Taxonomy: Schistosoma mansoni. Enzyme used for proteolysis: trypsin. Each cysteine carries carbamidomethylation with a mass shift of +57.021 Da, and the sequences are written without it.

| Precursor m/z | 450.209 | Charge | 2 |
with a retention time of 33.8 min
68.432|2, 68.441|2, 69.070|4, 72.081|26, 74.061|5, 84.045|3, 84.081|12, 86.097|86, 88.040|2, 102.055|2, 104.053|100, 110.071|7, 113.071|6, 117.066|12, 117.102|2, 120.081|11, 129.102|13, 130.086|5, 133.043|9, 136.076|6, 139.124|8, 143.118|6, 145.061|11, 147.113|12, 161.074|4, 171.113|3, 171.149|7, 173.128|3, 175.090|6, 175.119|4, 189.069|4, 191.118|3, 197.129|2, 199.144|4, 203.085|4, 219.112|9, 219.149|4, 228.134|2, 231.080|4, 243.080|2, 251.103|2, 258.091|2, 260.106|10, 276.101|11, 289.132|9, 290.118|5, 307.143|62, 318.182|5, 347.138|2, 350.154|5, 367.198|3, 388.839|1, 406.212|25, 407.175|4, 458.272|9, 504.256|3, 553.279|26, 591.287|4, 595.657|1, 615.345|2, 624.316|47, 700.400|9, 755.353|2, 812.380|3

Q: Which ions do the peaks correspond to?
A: 72.081: imm(V), 84.081: imm(K-NH3), 104.053: imm(M), 117.066: a2, 120.081: imm(F), 129.102: y1-H2O, 130.086: y1-NH3, 133.043: imm(C(cam)), 145.061: b2, 147.113: y1, 161.074: internal-GM-CO, 175.090: internal-MA-CO, 189.069: internal-GM, 191.118: internal-AF-CO, 203.085: internal-MA, 219.112: internal-AF, 258.091: b3-H2O, 260.106: internal-VC, 276.101: b3, 289.132: y2-H2O, 290.118: y2-NH3, 307.143: y2, 318.182: internal-AFV, 347.138: b4, 350.154: internal-MAF, 406.212: y3, 407.175: internal-FVC, 553.279: y4, 624.316: y5, 755.353: y6, 812.380: y7

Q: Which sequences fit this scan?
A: SGMAFVCK (prob. 0.99)
Further peaks fit a co-eluting peptide: IGGLTDTVSHGYK (3+, m/z 449.90): 171.113: b2, 228.134: b3, 367.198: y3, 504.256: y4, 591.287: y5